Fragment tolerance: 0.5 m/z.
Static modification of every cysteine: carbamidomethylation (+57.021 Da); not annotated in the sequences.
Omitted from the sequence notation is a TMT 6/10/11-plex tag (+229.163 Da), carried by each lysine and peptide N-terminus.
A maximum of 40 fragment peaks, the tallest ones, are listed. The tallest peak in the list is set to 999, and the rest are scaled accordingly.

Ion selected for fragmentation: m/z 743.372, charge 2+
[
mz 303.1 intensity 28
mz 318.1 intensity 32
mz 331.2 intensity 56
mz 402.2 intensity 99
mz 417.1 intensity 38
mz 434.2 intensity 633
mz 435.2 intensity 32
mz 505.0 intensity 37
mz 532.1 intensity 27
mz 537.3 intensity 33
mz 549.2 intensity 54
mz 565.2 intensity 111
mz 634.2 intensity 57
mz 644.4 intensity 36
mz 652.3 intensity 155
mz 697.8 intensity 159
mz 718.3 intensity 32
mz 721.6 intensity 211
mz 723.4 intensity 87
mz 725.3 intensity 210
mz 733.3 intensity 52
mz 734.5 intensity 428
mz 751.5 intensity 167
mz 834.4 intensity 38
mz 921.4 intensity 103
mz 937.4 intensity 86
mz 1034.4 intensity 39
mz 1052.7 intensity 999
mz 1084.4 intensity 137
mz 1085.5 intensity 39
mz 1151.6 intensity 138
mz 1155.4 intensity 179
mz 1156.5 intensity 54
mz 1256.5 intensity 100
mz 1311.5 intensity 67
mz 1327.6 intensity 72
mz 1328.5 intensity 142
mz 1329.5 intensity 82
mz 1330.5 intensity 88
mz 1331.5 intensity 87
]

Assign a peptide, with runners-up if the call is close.
1. TAYSVWDVCR (99%)

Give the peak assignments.
| m/z | ion |
|---|---|
| 434.2 | y(3) |
| 549.2 | y(4) |
| 834.4 | y(6) |
| 921.4 | y(7) |
| 1084.4 | y(8) |
| 1155.4 | y(9) |
| 331.2 | b(1) |
| 402.2 | b(2) |
| 565.2 | b(3) |
| 652.3 | b(4) |
| 751.5 | b(5) |
| 937.4 | b(6) |
| 1052.7 | b(7) |
| 1151.6 | b(8) |
| 1311.5 | b(9) |
| 318.1 | y(2)-NH3 |
| 417.1 | y(3)-NH3 |
| 532.1 | y(4)-NH3 |
| 718.3 | y(5)-NH3 |
| 634.2 | b(4)-H2O |
| 733.3 | b(5)-H2O |
| 1034.4 | b(7)-H2O |
| 303.1 | a(1) |
| 537.3 | a(3) |
| 723.4 | a(5) |
| 734.5 | parent-H2O++ |
| 435.2 | y(3) iso1 |
| 1085.5 | y(8) iso1 |
| 1156.5 | y(9) iso1 |

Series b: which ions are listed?
b1, b2, b3, b4, b5, b6, b7, b8 and b9.

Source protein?
Partitioning protein REP2 (REP2, P03872), residues 16 to 25.

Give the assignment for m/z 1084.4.
The m/z 1084.4 peak is y(8), meaning the last 8 residues (YSVWDVCR), charge 1+.